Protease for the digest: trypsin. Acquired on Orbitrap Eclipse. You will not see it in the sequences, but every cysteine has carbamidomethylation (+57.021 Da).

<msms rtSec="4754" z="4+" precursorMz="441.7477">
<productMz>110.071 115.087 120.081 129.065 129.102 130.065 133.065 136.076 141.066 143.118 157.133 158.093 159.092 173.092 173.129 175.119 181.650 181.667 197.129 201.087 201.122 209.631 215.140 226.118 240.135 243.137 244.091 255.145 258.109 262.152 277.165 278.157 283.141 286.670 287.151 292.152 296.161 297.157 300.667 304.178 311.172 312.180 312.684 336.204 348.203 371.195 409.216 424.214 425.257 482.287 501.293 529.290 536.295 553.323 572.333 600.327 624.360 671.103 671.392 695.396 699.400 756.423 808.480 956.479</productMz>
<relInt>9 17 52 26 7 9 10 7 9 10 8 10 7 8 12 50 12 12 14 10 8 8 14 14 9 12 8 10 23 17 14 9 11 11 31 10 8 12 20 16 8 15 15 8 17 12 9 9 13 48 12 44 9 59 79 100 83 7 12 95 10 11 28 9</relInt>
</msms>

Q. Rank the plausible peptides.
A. FRPQAVGAELAAAGLHR - 99%

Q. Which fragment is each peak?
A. 110.071 imm H, 120.081 imm F, 129.065 internal GA, 158.093 y1-NH3, 173.092 internal AE-CO, 175.119 y1, 201.087 internal AE, 201.122 b3++, 215.140 internal EL-CO, 226.118 internal PQ, 243.137 internal EL, 258.109 internal GAE, 277.165 y5++, 287.151 b2-NH3, 292.152 b5-NH3++, 297.157 internal PQA, 300.667 b5++, 304.178 b2, 312.180 y2, 312.684 y6++, 348.203 y7++, 371.195 internal GAEL, 425.257 y3, 482.287 y4, 501.293 a4, 529.290 b4, 536.295 y5-NH3, 553.323 y5, 572.333 a5, 600.327 b5, 624.360 y6, 695.396 y7, 699.400 b6, 756.423 b7, 808.480 y8

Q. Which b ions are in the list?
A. b2, b3, b4, b5, b6 and b7.

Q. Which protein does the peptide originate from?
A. Histidine N-alpha-methyltransferase (egtD, P9WN47), residues 287 to 303.

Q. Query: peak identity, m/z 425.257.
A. The annotation at m/z 425.257 is y3, which stands for the last 3 residues (LHR), charge 1+.

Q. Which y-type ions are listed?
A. y1, y2, y3, y4, y5, y6, y7 and y8.